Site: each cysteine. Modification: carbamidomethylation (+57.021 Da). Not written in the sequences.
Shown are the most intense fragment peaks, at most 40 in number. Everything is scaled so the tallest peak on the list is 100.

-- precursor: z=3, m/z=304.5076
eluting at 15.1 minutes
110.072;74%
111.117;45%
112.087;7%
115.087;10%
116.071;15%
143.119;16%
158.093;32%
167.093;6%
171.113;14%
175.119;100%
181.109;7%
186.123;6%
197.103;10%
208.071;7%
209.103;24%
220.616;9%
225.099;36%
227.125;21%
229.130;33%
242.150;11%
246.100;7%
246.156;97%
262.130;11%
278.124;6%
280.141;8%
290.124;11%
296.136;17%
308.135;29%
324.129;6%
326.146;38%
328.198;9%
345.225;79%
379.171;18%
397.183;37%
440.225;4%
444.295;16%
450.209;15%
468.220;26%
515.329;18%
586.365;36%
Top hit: TSHAAVVAR, 99%
Formula: C38H66N14O12 | Explained intensity: 84% | Bond coverage: 6 of 8 | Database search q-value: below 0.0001 | Order not fixed by the main ion series: T1-H3
Ion assignments: 110.072 imm. H; 112.087 imm. R-17; 143.119 internal AV-28; 158.093 y1-17; 171.113 internal AV; 175.119 y1; 181.109 internal HA-28; 197.103 internal SH-28; 209.103 internal HA; 225.099 internal SH; 229.130 y2-17; 242.150 internal AAV; 246.156 y2; 278.124 internal SHA-18; 280.141 internal HAA; 296.136 internal SHA; 308.135 b3-18; 326.146 b3; 328.198 y3-17; 345.225 y3; 379.171 b4-18; 397.183 b4; 440.225 a5; 444.295 y4; 450.209 b5-18; 468.220 b5; 515.329 y5; 586.365 y6

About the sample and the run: Recorded for this sample: material: cell pellet. Proteolytic enzyme: trypsin. Source instrument: Q Exactive.